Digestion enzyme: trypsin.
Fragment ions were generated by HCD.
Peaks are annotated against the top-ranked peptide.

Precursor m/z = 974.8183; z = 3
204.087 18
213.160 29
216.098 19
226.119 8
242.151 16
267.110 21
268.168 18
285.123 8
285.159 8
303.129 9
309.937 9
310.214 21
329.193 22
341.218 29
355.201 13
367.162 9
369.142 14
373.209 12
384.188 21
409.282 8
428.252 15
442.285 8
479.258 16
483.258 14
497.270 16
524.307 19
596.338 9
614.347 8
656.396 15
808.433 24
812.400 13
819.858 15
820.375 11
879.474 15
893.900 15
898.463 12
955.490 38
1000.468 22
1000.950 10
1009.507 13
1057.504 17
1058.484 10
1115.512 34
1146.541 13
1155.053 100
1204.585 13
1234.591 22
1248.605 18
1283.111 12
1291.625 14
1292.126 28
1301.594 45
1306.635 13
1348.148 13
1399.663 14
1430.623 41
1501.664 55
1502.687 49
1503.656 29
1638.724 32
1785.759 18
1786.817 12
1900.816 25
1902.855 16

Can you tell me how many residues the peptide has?
Residues: 26.

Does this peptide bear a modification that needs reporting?
Yes: carbamidomethylation on C17 and carbamidomethylation on C20.

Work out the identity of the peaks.
- y3, 329.193
- y4, 442.285
- y8, 898.463
- y9, 955.490
- y10, 1115.512
- y11, 1301.594
- y12, 1430.623
- y13, 1501.664
- y14, 1638.724
- y14(2+), 819.858
- y15, 1785.759
- y16, 1900.816
- y17(2+), 1000.468
- y20(2+), 1155.053
- y21(2+), 1204.585
- y23(2+), 1291.625
- b2, 213.160
- b3, 341.218
- b4, 428.252
- b6, 614.347
- y20-17(2+), 1146.541
- y23-17(2+), 1283.111
- b5-18, 497.270
- b6-18, 596.338
- internal QS, 216.098
- internal IQ, 242.151
- internal LGP, 268.168
- internal QSS, 303.129
- internal PVI, 310.214
- internal VPVI, 409.282
- internal PVIVD, 524.307
- y23(2+) 13C, 1292.126

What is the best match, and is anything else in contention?
VIQSSVPVIVDFHAEWC(+57.02)GPC(+57.02)QALGPR
How sure: high, 99%

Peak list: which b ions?
b2, b3, b4 and b6.

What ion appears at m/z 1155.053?
m/z: 1155.053 | Ion: y20(2+) | Description: the last 20 residues (PVIVDFHAEWCGPCQALGPR), charge 2+

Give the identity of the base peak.
The peak at m/z 1155.053 belongs to y20(2+), i.e. the last 20 residues (PVIVDFHAEWCGPCQALGPR), charge 2+.

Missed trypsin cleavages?
It has none.